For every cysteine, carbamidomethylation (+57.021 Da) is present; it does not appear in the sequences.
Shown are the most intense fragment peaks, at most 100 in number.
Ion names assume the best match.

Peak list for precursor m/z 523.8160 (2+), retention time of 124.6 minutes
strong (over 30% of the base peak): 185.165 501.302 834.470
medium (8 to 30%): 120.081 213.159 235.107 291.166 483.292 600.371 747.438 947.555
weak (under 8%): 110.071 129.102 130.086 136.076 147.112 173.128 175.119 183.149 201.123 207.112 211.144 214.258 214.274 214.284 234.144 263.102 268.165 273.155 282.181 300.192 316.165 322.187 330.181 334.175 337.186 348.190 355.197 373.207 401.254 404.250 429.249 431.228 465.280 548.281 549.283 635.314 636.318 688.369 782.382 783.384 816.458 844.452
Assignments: {"147.112": "y1", "234.144": "y2", "291.166": "y3", "404.250": "y4", "501.302": "y5", "600.371": "y6", "747.438": "y7", "834.470": "y8", "947.555": "y9", "213.159": "b2", "300.192": "b3", "129.102": "y1-H2O", "130.086": "y1-NH3", "273.155": "y3-H2O", "483.292": "y5-H2O", "816.458": "y8-H2O", "465.280": "y9-H2O(2+)", "282.181": "b3-H2O", "429.249": "b4-H2O", "185.165": "a2", "173.128": "internal LS-CO", "183.149": "internal PL-CO", "201.123": "internal LS", "207.112": "internal SF-CO", "211.144": "internal PL", "235.107": "internal SF", "268.165": "internal PLG", "316.165": "internal SFV-H2O", "330.181": "internal LSF-H2O", "334.175": "internal SFV", "348.190": "internal LSF", "355.197": "internal PLGS", "431.228": "internal SFVP", "120.081": "imm(F)"}
Rank 1: VLSFVPLGSK (0.99)
Chemical formula: C50H83N11O13
Precursor mass error: +0.3 ppm
Share of listed intensity explained: 87%
Cleavages seen: 9 of 9
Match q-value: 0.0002
Neutral mass: 1045.617 Da
Order not fixed by the main ion series: none

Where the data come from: Metaproteogenomic study of filamentous chemosynthetic microbial biofilms at a shallow-water CO2/H2S gas vent, comparing a young biofilm (grown 4 days on glass slides) with an established filament community on rocks. One sample of each stage was analysed by label-free metaproteomics, with metagenomes used for protein identification. Digestion of the proteins employed trypsin.